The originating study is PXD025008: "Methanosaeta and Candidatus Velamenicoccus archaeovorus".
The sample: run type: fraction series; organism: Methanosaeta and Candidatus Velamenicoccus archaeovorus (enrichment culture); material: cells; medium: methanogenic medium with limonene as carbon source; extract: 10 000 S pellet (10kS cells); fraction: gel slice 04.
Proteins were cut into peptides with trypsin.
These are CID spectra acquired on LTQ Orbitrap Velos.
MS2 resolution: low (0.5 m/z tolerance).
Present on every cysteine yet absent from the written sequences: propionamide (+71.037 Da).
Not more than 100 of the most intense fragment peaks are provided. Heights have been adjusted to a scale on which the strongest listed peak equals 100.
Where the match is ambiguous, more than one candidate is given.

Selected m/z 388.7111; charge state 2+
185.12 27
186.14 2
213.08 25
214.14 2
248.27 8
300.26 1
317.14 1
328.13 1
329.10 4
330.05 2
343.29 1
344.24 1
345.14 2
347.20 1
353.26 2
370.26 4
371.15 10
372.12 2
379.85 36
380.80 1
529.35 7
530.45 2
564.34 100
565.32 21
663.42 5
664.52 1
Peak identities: [(185.12, "a2"), (213.08, "b2"), (248.27, "y2"), (379.85, "parent-H2O++"), (529.35, "b5"), (530.45, "b5 isotope"), (564.34, "y5"), (565.32, "y5 isotope"), (663.42, "y6"), (664.52, "y6 isotope")]
Top hit: LVSNDTK, fairly high
PTMs: none; Molecular formula: C32H57N9O13; Matched intensity: 86%; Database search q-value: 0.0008; Residues whose order the peaks leave open: S3-D5, T6-K7